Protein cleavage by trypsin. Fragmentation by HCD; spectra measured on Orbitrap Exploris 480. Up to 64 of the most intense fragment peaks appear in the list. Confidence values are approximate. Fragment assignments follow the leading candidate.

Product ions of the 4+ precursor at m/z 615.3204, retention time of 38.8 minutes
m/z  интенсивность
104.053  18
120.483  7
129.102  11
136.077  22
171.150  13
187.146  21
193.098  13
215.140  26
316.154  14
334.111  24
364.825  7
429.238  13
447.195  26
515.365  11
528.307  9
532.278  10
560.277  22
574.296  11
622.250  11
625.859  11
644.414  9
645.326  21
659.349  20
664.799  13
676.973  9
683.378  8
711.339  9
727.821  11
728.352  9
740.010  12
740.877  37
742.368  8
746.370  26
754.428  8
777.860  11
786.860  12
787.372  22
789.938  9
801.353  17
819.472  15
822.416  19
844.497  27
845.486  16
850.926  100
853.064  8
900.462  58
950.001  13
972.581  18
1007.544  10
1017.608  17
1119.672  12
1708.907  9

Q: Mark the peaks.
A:
  104.05 imm. M
  129.10 y1-18
  136.08 imm. Y
  316.15 internal SDL
  334.11 b3
  429.24 internal SDLI
  447.20 b4
  515.37 y4
  560.28 b5
  625.86 y10(2+)
  644.41 y5
  659.35 b6
  683.38 y11(2+)
  740.88 y12(2+)
  822.42 y13(2+)
  844.50 y7
  850.93 y14(2+)
  900.46 y15(2+)
  950.00 y16(2+)
  972.58 y8
  1119.67 y9

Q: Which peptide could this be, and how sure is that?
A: MSDLIVVGYDDMFKAEEVRLK
Match probability: 0.99